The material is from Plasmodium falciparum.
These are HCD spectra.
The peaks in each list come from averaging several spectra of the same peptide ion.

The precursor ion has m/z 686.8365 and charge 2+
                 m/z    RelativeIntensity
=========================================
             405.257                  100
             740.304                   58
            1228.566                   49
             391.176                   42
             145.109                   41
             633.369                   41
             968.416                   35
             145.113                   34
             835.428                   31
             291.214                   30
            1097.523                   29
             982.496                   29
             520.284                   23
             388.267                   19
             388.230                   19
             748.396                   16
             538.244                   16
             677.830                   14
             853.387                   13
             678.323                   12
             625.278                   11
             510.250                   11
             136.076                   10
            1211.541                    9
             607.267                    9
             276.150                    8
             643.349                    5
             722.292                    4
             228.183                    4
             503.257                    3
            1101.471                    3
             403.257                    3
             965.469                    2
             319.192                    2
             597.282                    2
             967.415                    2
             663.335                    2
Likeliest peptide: [+144.1021]-MDFSDIDNK[+144.1021]
How sure: firm
Chemical formula: C53[13C]6H93N13[15N]2O20S | Calculated monoisotopic mass: 1371.6584 Da | Explained intensity: 81% | Backbone bonds with an ion: 8 of 8 | Residues the ladder does not order: none
Peaks accounted for: 145.109: whole tag, 276.150: b1, 291.214: y1, 388.230: y2-NH3, 391.176: b2, 405.257: y2, 503.257: y3-NH3, 510.250: a3, 520.284: y3, 538.244: b3, 597.282: a4, 607.267: b4-H2O, 625.278: b4, 633.369: y4, 677.830: p-H2O++, 678.323: p-NH3++, 722.292: b5-H2O, 740.304: b5, 748.396: y5, 835.428: y6, 853.387: b6, 965.469: y7-NH3, 968.416: b7, 982.496: y7, 1097.523: y8